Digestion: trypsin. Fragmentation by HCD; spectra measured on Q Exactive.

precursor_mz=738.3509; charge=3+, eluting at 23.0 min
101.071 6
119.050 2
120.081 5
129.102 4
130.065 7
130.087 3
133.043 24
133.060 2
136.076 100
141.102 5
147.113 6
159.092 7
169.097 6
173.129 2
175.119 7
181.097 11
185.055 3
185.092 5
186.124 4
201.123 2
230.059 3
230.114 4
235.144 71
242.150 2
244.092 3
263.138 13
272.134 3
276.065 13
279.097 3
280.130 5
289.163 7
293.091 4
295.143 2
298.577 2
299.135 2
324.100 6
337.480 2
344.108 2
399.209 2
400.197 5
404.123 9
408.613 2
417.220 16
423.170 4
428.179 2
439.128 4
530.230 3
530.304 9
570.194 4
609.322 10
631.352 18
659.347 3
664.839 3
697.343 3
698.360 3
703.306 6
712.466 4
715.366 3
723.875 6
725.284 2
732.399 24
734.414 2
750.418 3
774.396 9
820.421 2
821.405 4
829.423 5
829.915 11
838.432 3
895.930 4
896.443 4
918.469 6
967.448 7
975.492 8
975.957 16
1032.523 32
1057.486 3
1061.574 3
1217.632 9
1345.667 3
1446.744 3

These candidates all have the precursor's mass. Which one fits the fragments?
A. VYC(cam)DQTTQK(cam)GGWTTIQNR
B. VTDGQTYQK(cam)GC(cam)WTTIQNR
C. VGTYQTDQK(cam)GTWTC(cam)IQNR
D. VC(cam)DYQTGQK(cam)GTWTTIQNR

It is A, VYC(cam)DQTTQK(cam)GGWTTIQNR. How many b and y ions match? 20 for A, 9 for B, 5 for C and 12 for D.

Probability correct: 0.90
Ions assigned: 175.119 -> y1; 289.163 -> y2; 417.220 -> y3; 530.304 -> y4; 631.352 -> y5; 732.399 -> y6; 918.469 -> y7; 975.492 -> y8; 1032.523 -> y9; 1217.632 -> y10; 609.322 -> y10^2; 1446.744 -> y12; 723.875 -> y12^2; 774.396 -> y13^2; 838.432 -> y14^2; 895.930 -> y15^2; 975.957 -> y16^2; 1057.486 -> y17^2; 263.138 -> b2; 423.170 -> b3; 272.134 -> y2-NH3; 399.209 -> y3-H2O; 400.197 -> y3-NH3; 715.366 -> y6-NH3; 664.839 -> y11-NH3^2; 829.423 -> y14-H2O^2; 829.915 -> y14-NH3^2; 967.448 -> y16-NH3^2; 235.144 -> a2; 230.114 -> internal-QT; 242.150 -> internal-IQ; 244.092 -> internal-DQ; 276.065 -> internal-C(cam)D; 324.100 -> internal-YC(cam); 404.123 -> internal-C(cam)DQ; 439.128 -> internal-YC(cam)D; 101.071 -> imm. Q; 133.043 -> imm. C(cam); 136.076 -> imm. Y; 159.092 -> imm. W